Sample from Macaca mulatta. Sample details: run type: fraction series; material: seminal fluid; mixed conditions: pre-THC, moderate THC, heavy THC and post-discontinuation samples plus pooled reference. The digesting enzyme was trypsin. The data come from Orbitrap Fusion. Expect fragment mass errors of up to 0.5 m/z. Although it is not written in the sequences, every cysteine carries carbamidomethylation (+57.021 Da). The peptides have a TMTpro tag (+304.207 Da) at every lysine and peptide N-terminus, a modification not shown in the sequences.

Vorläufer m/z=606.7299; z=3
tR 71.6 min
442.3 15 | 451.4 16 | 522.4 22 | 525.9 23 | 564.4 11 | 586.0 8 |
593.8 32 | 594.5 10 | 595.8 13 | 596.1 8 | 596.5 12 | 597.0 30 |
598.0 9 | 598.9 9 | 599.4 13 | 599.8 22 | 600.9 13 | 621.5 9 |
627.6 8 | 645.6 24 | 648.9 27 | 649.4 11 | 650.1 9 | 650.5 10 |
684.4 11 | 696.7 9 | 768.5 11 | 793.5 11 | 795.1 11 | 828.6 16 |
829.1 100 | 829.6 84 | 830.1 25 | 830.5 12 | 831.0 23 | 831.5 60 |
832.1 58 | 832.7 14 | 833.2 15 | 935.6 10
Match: ALKEFVAK
Estimated confidence: 90%
Alternative assignments: nothing close
Modified residues: only the fixed ones
Chemical formula: C67[13C]21H147N13[15N]6O20
Share of listed intensity explained: 16%
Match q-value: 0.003
Residues the ladder does not order: A1-E4
Peak annotations:
451.4	y1 +K
522.4	y2 +A
621.5	y3 +V
768.5	y4 +F
525.9	b4(2+)
599.4	b5(2+) +F
648.9	b6(2+) +V
684.4	b7(2+) +A